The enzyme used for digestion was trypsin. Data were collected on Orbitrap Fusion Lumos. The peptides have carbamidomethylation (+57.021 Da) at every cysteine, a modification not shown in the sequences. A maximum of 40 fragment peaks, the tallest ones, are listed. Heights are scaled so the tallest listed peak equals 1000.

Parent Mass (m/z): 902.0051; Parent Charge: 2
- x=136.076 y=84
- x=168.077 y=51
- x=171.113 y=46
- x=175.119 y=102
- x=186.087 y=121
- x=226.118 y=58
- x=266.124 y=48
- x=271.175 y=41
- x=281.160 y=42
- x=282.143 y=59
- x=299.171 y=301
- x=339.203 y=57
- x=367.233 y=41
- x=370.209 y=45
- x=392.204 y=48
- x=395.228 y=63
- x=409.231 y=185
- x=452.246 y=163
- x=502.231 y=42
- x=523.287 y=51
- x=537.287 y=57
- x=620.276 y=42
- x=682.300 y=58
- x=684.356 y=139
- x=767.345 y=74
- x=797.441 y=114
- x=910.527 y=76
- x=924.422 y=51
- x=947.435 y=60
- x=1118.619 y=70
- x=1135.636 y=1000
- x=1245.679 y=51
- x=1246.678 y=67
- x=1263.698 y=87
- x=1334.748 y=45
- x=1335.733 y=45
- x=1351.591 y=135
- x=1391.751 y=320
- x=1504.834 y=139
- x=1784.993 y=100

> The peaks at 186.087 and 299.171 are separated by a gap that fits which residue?
The two peaks differ by 113.084; this matches leucine or isoleucine (L/I), residue mass 113.084.

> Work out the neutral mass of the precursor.
A neutral mass of 1801.996 Da follows from (m/z − 1.00728) × 2.

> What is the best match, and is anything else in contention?
QGILGAQPQLIFQPHR
Confidence: confident, 99%

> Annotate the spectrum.
y9+ 1135.636; y12+ 1391.751; b3+ 299.171; y3+ 409.231; b5-NH3+ 452.246; y5+ 684.356; y13+ 1504.834; b2+ 186.087; y6+ 797.441; y1+ 175.119; y10+ 1263.698; y7+ 910.527; y9-NH3+ 1118.619; y10-NH3+ 1246.678; b4-NH3+ 395.228; b3-NH3+ 282.143; int(QP) 226.118; y4+ 537.287; int(PQL) 339.203; b6-NH3+ 523.287; b2-H2O+ 168.077; y3-NH3+ 392.204; int(GI) 171.113; int(LGAQ) 370.209; b3-H2O+ 281.160; a3+ 271.175

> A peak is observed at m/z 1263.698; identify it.
Identity of m/z 1263.698: y10+ - the last 10 residues (QPQLIFQPHR), charge 1+.

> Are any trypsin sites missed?
None.

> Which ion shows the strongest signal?
m/z 1135.636 is identified as y9+, representing the last 9 residues (PQLIFQPHR), charge 1+.